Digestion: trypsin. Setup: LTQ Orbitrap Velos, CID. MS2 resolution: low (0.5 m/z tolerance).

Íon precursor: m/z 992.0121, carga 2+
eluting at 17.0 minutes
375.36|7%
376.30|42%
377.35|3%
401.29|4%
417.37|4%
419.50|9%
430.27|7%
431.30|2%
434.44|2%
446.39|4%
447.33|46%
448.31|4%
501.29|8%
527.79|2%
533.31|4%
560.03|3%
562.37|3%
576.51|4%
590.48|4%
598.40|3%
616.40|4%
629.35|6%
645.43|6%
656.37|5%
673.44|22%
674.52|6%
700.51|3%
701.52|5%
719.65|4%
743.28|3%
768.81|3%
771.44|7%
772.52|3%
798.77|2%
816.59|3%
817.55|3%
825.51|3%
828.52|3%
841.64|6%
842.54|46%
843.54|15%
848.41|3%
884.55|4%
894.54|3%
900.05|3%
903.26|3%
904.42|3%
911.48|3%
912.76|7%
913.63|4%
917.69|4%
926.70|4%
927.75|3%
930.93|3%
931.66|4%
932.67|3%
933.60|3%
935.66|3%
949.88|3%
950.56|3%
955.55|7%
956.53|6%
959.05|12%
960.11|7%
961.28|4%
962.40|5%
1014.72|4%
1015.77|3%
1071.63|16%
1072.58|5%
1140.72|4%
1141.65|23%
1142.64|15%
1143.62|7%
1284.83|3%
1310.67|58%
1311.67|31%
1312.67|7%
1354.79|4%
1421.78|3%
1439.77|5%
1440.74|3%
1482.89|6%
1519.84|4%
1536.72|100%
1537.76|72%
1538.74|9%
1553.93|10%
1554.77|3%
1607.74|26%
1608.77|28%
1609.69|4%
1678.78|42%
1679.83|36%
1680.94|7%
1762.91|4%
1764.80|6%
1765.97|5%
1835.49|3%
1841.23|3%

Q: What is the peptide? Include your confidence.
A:
1) (+304.21)-AAPEPAAGGDAAAQAPSAR, probability 0.99

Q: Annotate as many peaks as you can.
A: 376.30 b1+; 377.35 b1+ 13C; 419.50 a2+; 430.27 y4+; 431.30 y4+ 13C; 447.33 b2+; 448.31 b2+ 13C; 501.29 y5+; 629.35 y6+; 645.43 a4+; 673.44 b4+; 674.52 b4+ 13C; 700.51 y7+; 771.44 y8+; 772.52 y8+ 13C; 825.51 y9-NH3+; 841.64 b6+; 842.54 y9+; 843.54 y9+ 13C; 884.55 a7+; 894.54 b7-H2O+; 1071.63 y12+; 1072.58 y12+ 13C; 1141.65 b10+; 1142.64 y13+; 1143.62 y13+ 13C; 1310.67 y15+; 1311.67 y15+ 13C; 1354.79 b13+; 1421.78 y16-H2O+; 1439.77 y16+; 1440.74 y16+ 13C; 1482.89 b14+; 1519.84 y17-NH3+; 1536.72 y17+; 1537.76 y17+ 13C; 1553.93 b15+; 1554.77 b15+ 13C; 1607.74 y18+; 1608.77 y18+ 13C

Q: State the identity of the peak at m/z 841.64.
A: m/z: 841.64 | Ion: b6+ | Description: the first 6 residues (AAPEPA), charge 1+

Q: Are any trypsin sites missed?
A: No, none.

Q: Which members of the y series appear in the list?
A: y4, y5, y6, y7, y8, y9, y12, y13, y15, y16, y17 and y18.